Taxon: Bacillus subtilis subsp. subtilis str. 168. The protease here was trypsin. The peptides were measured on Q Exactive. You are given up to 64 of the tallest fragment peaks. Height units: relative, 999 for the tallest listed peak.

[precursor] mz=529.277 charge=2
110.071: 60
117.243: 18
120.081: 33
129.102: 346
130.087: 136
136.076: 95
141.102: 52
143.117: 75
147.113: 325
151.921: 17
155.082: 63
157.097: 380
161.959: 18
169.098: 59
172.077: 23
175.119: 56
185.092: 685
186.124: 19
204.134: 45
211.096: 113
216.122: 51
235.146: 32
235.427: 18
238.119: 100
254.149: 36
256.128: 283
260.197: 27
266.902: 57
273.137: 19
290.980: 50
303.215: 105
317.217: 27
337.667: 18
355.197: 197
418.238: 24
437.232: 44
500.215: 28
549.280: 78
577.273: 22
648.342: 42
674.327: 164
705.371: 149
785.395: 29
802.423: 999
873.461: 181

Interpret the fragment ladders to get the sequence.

Precursor m/z = 529.277, charge = 2+, neutral mass = 1056.539 Da.

With water plus a proton (19.018) as the starting point, the y ladder from the C-terminus reads:
y1 147.113: +128.095 = K
y2 303.215: +156.102 = R
y3 418.238: +115.023 = D
y4 549.280: +131.042 = M
y5 648.342: +99.062 = V
y6 705.371: +57.029 = G
y7 802.423: +97.052 = P
y8 873.461: +71.038 = A
Whole peptide (MH+) minus the last y ion: 184.09 = perhaps P + S (order unknown)

b ions, from the N-terminus, starting at a proton (1.007):
b2 185.092: +184.085 = perhaps P + S (order unknown)
b3 256.128: +71.036 = A

Sequence with mass gaps: [184.085 Da]APGVMDRK.

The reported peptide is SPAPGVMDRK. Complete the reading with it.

SP accounts for the 184.085 gap (calc. 184.085).
The whole peptide comes to 1056.539 Da, against 1056.539 measured.

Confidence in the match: 0.99
Fragment ions:
129.102: y1-H2O
130.087: y1-NH3
141.102: int PA-CO
147.113: y1
155.082: int PG
157.097: a2
169.098: int PA
185.092: b2
238.119: b3-H2O
254.149: int PGV
256.128: b3
303.215: y2
418.238: y3
437.232: y8++
500.215: int PGVMD
549.280: y4
648.342: y5
705.371: y6
785.395: y7-NH3
802.423: y7
873.461: y8